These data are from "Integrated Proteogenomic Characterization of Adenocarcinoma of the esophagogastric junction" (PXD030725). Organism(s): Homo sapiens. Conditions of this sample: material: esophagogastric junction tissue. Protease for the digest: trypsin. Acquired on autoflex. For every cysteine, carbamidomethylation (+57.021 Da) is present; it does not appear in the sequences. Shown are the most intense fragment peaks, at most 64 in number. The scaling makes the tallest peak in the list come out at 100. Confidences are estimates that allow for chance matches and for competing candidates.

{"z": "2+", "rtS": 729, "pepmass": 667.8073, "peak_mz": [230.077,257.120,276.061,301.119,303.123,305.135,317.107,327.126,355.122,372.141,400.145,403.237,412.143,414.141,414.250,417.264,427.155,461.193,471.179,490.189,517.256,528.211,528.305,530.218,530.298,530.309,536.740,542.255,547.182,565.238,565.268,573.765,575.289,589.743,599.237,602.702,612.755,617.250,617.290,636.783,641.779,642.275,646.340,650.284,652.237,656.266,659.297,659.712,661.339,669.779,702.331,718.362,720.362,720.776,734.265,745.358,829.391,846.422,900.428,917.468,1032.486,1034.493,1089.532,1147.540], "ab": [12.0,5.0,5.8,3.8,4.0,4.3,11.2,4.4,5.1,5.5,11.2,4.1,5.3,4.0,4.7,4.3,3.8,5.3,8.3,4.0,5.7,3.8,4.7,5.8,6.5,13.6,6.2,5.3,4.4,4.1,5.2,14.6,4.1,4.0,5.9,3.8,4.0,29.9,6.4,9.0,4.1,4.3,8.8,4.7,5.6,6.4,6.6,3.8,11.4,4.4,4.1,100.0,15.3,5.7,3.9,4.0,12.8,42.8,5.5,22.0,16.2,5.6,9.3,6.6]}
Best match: TSGGDAQGMNAAVR (confidence 99%)
PTMs: none | Theoretical neutral mass: 1333.6045 Da | Error: -3.3 ppm | Bond coverage: 9 of 13 | Order not fixed by the main ion series: N10-R14
Matched peaks:
- 530.309: y5
- 661.339: y6
- 718.362: y7
- 846.422: y8
- 917.468: y9
- 1032.486: y10
- 1089.532: y11
- 573.765: y12²⁺
- 617.290: y13²⁺
- 617.250: b7
- 829.391: y8-NH3
- 900.428: y9-NH3
- 536.740: y11-NH3²⁺
- 400.145: b5-H2O
- 471.179: b6-H2O
- 599.237: b7-H2O
- 656.266: b8-H2O
- 659.297: precursor-NH3²⁺
- 230.077: internal-GGD
- 317.107: internal-SGGD